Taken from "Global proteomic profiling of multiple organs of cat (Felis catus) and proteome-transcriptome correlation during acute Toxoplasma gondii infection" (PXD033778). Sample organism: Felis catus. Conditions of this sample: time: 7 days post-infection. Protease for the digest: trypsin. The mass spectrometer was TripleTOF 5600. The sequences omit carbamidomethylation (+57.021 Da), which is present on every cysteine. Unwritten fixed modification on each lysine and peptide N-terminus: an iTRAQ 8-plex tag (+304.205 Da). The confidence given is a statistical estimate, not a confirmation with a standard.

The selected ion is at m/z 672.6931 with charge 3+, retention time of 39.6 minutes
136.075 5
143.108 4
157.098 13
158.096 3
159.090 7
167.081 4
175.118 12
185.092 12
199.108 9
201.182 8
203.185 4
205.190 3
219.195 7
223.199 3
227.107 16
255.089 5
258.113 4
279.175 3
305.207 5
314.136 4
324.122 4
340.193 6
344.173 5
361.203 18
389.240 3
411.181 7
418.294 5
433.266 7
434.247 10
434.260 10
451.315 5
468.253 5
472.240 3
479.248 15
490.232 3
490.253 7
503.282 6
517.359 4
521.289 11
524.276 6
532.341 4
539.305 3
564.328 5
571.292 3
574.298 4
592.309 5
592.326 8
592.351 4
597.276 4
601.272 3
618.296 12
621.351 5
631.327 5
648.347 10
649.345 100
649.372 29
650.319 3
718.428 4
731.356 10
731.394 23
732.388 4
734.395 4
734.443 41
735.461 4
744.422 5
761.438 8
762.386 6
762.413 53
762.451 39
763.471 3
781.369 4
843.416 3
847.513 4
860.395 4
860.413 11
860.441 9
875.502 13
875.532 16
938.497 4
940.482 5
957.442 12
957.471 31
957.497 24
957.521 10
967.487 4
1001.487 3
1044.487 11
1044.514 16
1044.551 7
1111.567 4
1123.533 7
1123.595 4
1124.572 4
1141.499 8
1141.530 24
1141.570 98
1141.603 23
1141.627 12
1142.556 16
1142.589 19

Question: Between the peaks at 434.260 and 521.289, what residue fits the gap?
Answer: The peaks are 87.029 apart, matching serine (S) with residue mass 87.032.

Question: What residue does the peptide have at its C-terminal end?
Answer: Arginine, symbol R.

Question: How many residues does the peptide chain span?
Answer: The peptide is 15 residues long.

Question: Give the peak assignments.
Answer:
y1 175.118
y2 361.203
y3 490.232
y4 618.296
y5 731.394
y6 860.413
y7 957.471
y7++ 479.248
y8 1044.514
y9 1141.570
y9++ 571.292
b1 434.260
b2 521.289
b3 592.326
b4 649.345
b6 875.502
y2-NH3 344.173
y4-NH3 601.272
y6-NH3 843.416
y9-H2O 1123.533
b2-H2O 503.282
b4-H2O 631.327
b5-H2O 744.422
a3 564.328
a4 621.351
internal SPE 314.136
internal PSPEL 524.276
Imm-W 159.090

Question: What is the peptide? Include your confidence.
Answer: ESAGLIPSPELQEWR, almost certain